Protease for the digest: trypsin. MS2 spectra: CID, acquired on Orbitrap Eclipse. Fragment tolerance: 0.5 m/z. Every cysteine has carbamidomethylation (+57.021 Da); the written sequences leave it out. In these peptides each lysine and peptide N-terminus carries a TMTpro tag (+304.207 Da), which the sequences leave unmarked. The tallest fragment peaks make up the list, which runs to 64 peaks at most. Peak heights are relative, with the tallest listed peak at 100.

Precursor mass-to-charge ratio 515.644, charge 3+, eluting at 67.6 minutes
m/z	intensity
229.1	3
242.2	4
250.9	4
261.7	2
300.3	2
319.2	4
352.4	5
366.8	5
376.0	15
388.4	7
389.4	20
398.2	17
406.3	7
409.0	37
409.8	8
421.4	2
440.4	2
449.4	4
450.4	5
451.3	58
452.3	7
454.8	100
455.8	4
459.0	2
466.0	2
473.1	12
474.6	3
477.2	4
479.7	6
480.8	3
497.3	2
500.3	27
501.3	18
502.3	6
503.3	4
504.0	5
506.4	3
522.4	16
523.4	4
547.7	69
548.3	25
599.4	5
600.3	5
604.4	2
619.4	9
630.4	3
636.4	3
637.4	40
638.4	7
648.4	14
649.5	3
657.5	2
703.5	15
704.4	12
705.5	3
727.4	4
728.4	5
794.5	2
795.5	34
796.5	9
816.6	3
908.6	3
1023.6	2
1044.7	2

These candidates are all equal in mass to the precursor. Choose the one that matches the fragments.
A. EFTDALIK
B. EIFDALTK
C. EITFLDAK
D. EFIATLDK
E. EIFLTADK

Answer: C (EITFLDAK).

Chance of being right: 99%
Fragment matches:
  376.0 y4++
  389.4 b4-H2O++
  398.2 b4++
  406.3 a1
  449.4 y5++
  451.3 y1
  452.3 y1 isotope
  454.8 b5++
  522.4 y2
  523.4 y2 isotope
  547.7 b7++
  619.4 y3-H2O
  630.4 b3-H2O
  637.4 y3
  638.4 y3 isotope
  648.4 b3
  649.5 b3 isotope
  795.5 b4
  796.5 b4 isotope
  908.6 b5
  1023.6 b6